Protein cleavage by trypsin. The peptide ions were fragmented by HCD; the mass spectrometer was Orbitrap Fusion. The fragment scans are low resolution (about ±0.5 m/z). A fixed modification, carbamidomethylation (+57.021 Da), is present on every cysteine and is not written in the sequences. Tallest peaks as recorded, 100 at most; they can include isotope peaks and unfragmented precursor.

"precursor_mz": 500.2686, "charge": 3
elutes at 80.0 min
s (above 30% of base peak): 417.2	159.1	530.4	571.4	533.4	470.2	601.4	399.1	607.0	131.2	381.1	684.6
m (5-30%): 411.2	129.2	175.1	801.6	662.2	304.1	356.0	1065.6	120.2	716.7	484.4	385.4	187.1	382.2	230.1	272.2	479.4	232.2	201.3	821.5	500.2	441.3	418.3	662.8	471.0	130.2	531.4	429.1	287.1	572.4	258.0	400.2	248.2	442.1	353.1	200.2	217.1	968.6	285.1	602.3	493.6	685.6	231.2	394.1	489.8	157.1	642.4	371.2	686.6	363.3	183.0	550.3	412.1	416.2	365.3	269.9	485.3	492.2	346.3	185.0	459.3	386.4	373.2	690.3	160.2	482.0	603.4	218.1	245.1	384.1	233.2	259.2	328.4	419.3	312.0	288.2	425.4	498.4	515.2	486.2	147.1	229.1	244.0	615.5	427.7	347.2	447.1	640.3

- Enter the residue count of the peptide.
  Number of residues: 12.

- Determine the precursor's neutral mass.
  Subtract 1.00728 from the m/z and multiply the result by 3: 1497.784 Da.

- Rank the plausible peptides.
  1. SAQFPFHIWLPR [99%]

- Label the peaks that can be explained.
  175.1 is y1, 272.2 is y2, 385.4 is y3, 571.4 is y4, 684.6 is y5, 821.5 is y6, 411.2 is y6(2+), 968.6 is y7, 1065.6 is y8, 533.4 is y8(2+), 607.0 is y9(2+), 287.1 is b3, 662.8 is b11(2+), 157.1 is y1-18, 416.2 is b4-18, 417.2 is b4-17, 131.2 is a2, 120.2 is imm F, 418.3 is b4-17 iso1, 572.4 is y4 iso1, 685.6 is y5 iso1